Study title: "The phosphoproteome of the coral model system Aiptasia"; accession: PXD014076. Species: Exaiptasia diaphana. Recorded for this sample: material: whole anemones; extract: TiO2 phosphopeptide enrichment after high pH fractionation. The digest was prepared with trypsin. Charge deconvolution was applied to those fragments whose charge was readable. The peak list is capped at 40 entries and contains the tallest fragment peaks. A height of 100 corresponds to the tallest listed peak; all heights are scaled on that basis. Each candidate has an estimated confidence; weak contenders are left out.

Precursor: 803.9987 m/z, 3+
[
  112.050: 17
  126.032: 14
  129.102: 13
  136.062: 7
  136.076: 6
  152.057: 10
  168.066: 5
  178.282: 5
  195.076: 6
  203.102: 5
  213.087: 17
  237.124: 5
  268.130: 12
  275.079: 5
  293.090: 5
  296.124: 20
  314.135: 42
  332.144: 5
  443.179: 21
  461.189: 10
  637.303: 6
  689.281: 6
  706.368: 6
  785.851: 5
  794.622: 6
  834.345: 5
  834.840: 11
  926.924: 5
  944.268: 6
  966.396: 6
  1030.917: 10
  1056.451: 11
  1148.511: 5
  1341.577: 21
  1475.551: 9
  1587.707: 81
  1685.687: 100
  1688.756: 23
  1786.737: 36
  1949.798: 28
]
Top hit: [Acetyl]-STTEYTPLNDT[Phospho]DDENTSKEK
Probability: 50%
Other candidates: [Acetyl]-STTEYTPLNDTDDENTS[Phospho]KEK - 30%; [Acetyl]-STTEYTPLNDTDDENT[Phospho]SKEK - 10%
The site of the modification is ambiguous.
Precursor neutral mass: 2408.974 Da
Peak annotations for the leading candidate:
- y1-H2O, 129.102
- Y immonium, 136.076
- a2, 203.102
- b2-H2O, 213.087
- b3-H2O, 314.135
- b3, 332.144
- b4-H2O, 443.179
- b4, 461.189
- y6, 706.368
- y14-H2O++, 834.345
- y14-NH3++, 834.840
- y16-H2O++, 966.396
- y17-H2O++, 1030.917
- y10-H3PO4, 1148.511
- y12, 1475.551
- y14-H3PO4, 1587.707
- y14, 1685.687
- y15-H3PO4, 1688.756
- y15, 1786.737
- y16, 1949.798